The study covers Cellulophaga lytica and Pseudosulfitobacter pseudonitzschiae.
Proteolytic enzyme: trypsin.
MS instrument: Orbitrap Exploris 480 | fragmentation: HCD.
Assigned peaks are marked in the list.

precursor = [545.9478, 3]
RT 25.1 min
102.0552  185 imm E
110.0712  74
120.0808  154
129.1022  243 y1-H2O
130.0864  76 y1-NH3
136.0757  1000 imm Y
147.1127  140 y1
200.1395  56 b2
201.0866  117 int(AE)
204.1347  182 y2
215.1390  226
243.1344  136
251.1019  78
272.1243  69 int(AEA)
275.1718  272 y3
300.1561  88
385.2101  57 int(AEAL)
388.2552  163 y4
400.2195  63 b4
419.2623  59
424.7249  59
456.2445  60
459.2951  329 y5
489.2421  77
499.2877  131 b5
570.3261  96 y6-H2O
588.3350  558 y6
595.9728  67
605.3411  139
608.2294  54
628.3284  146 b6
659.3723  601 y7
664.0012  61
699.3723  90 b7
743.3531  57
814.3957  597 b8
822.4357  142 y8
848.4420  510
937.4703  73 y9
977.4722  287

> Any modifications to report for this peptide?
Modifications to report: none.

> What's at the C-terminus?
Lysine, written K.

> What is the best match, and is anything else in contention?
- AKAEVEADYAEALAGK, 0.99
Another precursor seems to contribute: LEGWWGSKK (2+), giving 243.1344 is b2 | 300.1561 is b3 | 419.2623 is y4 | 605.3411 is y5 | 848.4420 is y7